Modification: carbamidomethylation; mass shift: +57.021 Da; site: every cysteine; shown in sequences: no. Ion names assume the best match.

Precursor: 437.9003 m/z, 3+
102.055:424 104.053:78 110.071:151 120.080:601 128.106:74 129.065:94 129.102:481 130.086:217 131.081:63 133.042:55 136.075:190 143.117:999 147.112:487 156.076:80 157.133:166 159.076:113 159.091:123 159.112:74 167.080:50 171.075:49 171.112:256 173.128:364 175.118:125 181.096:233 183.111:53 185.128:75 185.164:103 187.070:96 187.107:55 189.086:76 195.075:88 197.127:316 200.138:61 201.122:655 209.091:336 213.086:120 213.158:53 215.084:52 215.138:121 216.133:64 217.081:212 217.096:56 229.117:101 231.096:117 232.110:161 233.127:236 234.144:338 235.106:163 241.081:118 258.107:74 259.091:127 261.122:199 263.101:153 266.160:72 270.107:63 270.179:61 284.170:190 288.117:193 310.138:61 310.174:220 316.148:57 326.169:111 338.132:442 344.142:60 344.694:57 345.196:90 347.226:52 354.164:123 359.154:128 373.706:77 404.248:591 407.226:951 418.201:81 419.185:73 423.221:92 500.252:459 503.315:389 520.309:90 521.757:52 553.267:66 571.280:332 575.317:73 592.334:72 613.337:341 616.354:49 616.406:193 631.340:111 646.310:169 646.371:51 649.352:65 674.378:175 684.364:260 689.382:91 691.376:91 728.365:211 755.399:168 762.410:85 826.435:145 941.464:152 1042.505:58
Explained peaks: 147.112: y1 +K, 284.170: y2 +H, 571.280: y5 +ASE, 684.364: y6 +I, 755.399: y7 +A, 826.435: y8 +A, 941.464: y9 +D, 1042.505: y10 +T, 521.757: y10^2+, 171.112: b2 +GL, 270.179: b3 +V, 129.102: y1-H2O, 130.086: y1-NH3, 266.160: y2-H2O, 553.267: y5-H2O, 143.117: a2, 258.107: int. DAA, 270.107: int. TDA-H2O, 288.117: int. TDA, 316.148: int. VTD, 359.154: int. TDAA, 102.055: imm E, 110.071: imm H
Candidate: GLVTDAAIASEHK 99%
Modified residues: none; Precursor mass error: -3.0 ppm; Cleavages seen: 9 of 12; Measured neutral mass: 1310.679 Da; Cleavage: one end was not made by the enzyme; Order taken from the database: G1-L2, A9-E11

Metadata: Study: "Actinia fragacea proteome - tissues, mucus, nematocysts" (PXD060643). Sample origin: Actinia fragacea. Sample details: extract: SDT buffer protein extract, trypsin digest. For digestion, trypsin was used. Fragmentation: HCD; instrument: Q Exactive HF.